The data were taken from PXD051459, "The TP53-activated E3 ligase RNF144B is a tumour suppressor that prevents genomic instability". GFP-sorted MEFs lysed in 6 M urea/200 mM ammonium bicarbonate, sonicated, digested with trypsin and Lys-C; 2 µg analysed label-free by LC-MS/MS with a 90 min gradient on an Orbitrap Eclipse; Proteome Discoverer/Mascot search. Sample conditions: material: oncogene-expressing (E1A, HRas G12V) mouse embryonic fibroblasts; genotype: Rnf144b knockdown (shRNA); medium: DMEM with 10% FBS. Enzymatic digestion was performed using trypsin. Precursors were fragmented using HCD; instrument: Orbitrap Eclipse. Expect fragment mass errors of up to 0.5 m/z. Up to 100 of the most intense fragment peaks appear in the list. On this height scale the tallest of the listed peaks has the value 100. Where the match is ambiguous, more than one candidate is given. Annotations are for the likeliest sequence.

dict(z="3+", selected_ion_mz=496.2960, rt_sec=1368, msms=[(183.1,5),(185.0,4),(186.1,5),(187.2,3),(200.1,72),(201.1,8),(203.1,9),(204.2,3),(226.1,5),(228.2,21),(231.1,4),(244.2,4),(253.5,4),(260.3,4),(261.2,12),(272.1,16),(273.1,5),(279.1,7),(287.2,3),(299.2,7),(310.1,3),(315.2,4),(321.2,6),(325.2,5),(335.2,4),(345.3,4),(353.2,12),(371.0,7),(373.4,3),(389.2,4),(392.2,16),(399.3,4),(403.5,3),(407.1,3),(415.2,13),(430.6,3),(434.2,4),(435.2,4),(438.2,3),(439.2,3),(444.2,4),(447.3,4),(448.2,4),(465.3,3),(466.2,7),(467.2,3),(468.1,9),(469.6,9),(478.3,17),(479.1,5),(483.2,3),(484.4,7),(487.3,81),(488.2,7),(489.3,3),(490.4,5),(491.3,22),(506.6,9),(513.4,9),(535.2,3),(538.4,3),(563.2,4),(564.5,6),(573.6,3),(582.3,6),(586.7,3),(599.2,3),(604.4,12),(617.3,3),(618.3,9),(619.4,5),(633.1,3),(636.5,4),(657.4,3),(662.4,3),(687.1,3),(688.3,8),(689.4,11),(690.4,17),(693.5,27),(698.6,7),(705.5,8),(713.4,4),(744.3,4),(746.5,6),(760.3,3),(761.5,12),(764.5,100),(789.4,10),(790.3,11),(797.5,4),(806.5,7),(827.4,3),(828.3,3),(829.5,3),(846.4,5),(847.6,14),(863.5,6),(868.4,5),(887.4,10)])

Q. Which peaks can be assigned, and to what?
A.
ion	m/z
y3	315.2
y5	513.4
y7	698.6
y8	797.5
y10^2	491.3
b2	244.2
b6	690.4
b7	789.4
y2-H2O	200.1
a4	478.3

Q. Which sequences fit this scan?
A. RSYVLAVGKPTPAK
Conf.: 99%

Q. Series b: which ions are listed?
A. b2, b6 and b7.

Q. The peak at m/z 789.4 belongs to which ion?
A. The ion b7 gives the peak at m/z 789.4; it corresponds to the first 7 residues (RSYVLAV), charge 1+.

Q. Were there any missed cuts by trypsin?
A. 1 missed: after R1.

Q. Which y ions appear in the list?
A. y3, y5, y7, y8 and y10.